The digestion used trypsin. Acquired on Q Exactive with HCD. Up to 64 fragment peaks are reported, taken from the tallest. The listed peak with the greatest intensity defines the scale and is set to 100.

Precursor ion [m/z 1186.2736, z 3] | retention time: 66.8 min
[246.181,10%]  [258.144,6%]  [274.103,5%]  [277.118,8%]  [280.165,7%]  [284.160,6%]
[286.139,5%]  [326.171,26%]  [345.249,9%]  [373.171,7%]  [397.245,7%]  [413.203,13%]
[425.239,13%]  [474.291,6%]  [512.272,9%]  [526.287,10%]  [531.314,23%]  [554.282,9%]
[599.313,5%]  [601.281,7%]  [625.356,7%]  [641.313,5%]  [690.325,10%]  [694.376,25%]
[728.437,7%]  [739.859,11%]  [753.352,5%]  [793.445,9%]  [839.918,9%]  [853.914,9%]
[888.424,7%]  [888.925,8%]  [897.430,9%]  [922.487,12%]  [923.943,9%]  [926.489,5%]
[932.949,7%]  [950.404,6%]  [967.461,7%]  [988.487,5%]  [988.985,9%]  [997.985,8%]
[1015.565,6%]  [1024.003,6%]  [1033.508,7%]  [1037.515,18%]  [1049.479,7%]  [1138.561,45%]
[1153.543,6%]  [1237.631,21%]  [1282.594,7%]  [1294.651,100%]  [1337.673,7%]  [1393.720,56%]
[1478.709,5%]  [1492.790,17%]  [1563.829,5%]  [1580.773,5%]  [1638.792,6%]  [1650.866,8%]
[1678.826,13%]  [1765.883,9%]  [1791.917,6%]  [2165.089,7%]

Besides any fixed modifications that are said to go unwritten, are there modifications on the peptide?
None.

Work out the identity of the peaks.
y2 = 246.181; y3 = 345.249; y4 = 474.291; y5 = 531.314; y6 = 694.376; y7 = 793.445; y8 = 922.487; y9 = 1037.515; y10 = 1138.561; y11 = 1237.631; y12 = 1294.651; y13 = 1393.720; y14 = 1492.790; y15 = 1563.829; y16 = 1650.866; y17 = 1765.883; y30^2 = 1580.773; b4 = 397.245; b5 = 526.287; b6 = 625.356; b9 = 926.489; b16 = 1678.826; b16^2 = 839.918; b17 = 1791.917; b3-18 = 280.165; b19-18^2 = 988.487; b20-18^2 = 1024.003; int(SAV) = 258.144; int(DSA) = 274.103; int(SPV) = 284.160; int(GEV) = 286.139; int(PVE) = 326.171; int(DSAV) = 373.171; int(SPVE) = 413.203; int(PVEV) = 425.239; int(PVEVE) = 554.282; b19-18^2 isotope = 988.985

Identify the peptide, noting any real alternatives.
  ISPVEVETALNSHSDVIDSAVVGVTDEVYGEVVK, probability 0.99

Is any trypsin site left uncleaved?
Zero missed sites.

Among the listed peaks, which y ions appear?
y2, y3, y4, y5, y6, y7, y8, y9, y10, y11, y12, y13, y14, y15, y16, y17 and y30.

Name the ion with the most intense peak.
The signal at m/z 1294.651 is annotated y12: the last 12 residues (GVTDEVYGEVVK), charge 1+.

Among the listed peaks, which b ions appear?
b4, b5, b6, b9, b16 and b17.